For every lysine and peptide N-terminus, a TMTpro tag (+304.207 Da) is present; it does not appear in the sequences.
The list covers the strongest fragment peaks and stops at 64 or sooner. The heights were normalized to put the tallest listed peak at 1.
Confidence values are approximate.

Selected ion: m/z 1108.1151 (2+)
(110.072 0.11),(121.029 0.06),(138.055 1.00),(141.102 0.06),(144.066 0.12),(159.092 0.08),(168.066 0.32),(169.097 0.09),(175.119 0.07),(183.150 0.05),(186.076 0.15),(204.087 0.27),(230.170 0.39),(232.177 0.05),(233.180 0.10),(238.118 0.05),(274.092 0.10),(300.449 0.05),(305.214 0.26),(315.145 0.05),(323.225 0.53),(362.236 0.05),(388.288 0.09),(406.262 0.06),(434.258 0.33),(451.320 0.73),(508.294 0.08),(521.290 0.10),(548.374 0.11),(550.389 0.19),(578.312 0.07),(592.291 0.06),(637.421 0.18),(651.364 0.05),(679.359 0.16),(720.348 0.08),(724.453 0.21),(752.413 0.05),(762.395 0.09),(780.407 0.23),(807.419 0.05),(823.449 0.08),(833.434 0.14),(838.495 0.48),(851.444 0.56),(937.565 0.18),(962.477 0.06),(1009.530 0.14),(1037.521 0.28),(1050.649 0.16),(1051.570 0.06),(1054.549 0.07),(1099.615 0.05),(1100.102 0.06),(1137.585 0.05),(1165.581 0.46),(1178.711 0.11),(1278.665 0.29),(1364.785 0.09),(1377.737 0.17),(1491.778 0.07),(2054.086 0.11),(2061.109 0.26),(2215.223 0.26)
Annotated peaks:
451.320 y1 +K
550.389 y2 +V
637.421 y3 +S
724.453 y4 +S
838.495 y5 +N
937.565 y6 +V
1050.649 y7 +L
1178.711 y8 +Q
1364.785 y9 +W
434.258 b1 +E
521.290 b2 +S
578.312 b3 +G
679.359 b4 +T
780.407 b5 +T
851.444 b6 +A
1037.521 b7 +W
1165.581 b8 +Q
1278.665 b9 +L
1377.737 b10 +V
1491.778 b11 +N
762.395 b5-H2O
833.434 b6-H2O
406.262 a1
651.364 a4
752.413 a5
823.449 a6
1009.530 a7
1137.585 a8
2215.223 p
315.145 int(WQ)
159.092 immonium W
305.214 cleaved tag
Match: ESGTTAWQLVNSSVK (prob. 0.99)
PTMs: only the fixed ones
Formula: C85[13C]14H161N21[15N]4O31
Calculated mass: 2214.2141 Da
Matched intensity: 57%
Cleavages seen: 14 of 14
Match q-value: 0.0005
From protein: Titin (TTN, Q8WZ42)
Residues: 29709-29723
Species: Homo sapiens
Order not fixed by the main ion series: none

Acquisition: The sample is from Homo sapiens. Recorded for this sample: material: left ventricular myocardium. The protein sample was treated with trypsin for digestion. Acquired on Q Exactive HF-X. Fragments with a clear isotope pattern were recalculated as singly charged ions.